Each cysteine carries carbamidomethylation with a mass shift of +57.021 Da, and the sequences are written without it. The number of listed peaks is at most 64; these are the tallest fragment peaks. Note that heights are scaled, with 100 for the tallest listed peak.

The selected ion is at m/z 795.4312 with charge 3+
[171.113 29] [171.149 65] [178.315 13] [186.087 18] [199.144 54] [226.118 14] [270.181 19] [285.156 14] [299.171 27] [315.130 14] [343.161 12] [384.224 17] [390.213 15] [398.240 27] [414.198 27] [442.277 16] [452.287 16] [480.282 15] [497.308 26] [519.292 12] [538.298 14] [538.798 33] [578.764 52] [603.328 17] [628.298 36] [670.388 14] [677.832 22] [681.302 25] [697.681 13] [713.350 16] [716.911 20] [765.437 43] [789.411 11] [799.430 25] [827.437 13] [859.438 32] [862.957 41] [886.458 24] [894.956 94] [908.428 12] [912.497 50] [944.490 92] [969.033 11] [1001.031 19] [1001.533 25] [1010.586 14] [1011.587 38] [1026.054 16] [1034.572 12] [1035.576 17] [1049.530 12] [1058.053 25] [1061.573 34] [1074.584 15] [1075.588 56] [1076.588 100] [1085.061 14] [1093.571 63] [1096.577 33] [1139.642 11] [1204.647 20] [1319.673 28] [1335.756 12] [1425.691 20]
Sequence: VVANLVASERPGAIVNIGSM[Oxidation]WGK
Estimated probability: 90%
Not ruled out: none found
Theoretical neutral mass: 2383.2682 Da
Explained intensity: 49%
Backbone bonds with an ion: 9 of 22
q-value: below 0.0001
Residues whose order the peaks leave open: S8-V15, N16-I17, G18-M20, W21-K23
Peak assignments:
* 894.956 = y17 2+
* 944.490 = y18 2+
* 171.149 = a2
* 1093.571 = y21 2+
* 199.144 = b2
* 912.497 = y18-CH4SO 2+
* 862.957 = y17-CH4SO 2+
* 1061.573 = y21-CH4SO 2+
* 859.438 = y16 2+
* 398.240 = internal VANL
* 299.171 = internal ANL
* 497.308 = b5
* 1058.053 = y20 2+
* 1001.533 = y19 2+ isotope
* 681.302 = y6
* 270.181 = b3
* 1001.031 = y19 2+
* 384.224 = b4
* 1026.054 = y20-CH4SO 2+
* 390.213 = y3
* 480.282 = b5-NH3
* 226.118 = internal PGA
* 1085.061 = y21-NH3 2+
* 285.156 = internal VAN
* 827.437 = y16-CH4SO 2+
* 908.428 = y8
* 969.033 = y19-CH4SO 2+
Probable co-eluting peptide: RPVQHEYVDMVAPQPPPVQVIEVEPAVR (4+, m/z 795.67): y4 442.277, y6 670.388, y7 799.430, y9 1011.587, y10 1139.642, y12 1335.756, b12 1425.691

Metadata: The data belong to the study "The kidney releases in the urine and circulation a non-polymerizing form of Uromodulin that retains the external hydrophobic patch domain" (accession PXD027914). Sample details: organism: Homo sapiens; method: Orbitrap Fusion Lumos, trypsin digest, EThcD. Peptides were generated by digestion with trypsin. Fragmentation type: HCD.